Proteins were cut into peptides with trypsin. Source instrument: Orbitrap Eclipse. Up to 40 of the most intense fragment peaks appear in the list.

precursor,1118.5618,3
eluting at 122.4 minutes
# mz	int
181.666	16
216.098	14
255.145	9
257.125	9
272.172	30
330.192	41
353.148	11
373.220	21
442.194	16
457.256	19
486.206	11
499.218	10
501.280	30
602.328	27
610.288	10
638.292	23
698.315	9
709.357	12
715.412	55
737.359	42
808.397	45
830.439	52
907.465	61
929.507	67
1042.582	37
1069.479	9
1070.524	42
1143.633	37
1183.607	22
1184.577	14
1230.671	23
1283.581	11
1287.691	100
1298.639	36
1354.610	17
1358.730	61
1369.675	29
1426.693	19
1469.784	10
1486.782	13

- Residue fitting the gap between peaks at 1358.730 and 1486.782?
  That is a gap of 128.052, so it matches glutamine (Q) (residue mass 128.059).

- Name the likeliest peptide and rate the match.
  SQLGDHVAVYLDAGPSEQQAGSTIVDLTGATPR
Reliability: very strong, 99%
Alternatives: none

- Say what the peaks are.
  b2 216.098 | y2-NH3 255.145 | int QQ 257.125 | y2 272.172 | y3 373.220 | int PSEQ 442.194 | y5 501.280 | y6 602.328 | b6 638.292 | y7 715.412 | b7 737.359 | b8 808.397 | y8 830.439 | b9 907.465 | y9 929.507 | y10 1042.582 | b10 1070.524 | y11 1143.633 | b11 1183.607 | y12 1230.671 | y13 1287.691 | b12 1298.639 | y14 1358.730 | b13 1369.675 | b14 1426.693 | y15 1486.782

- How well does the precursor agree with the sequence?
  That is an error of +3.0 ppm, since the calculated m/z is 1118.5585.

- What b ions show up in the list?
  b2, b6, b7, b8, b9, b10, b11, b12, b13 and b14.

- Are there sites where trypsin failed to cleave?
  Zero.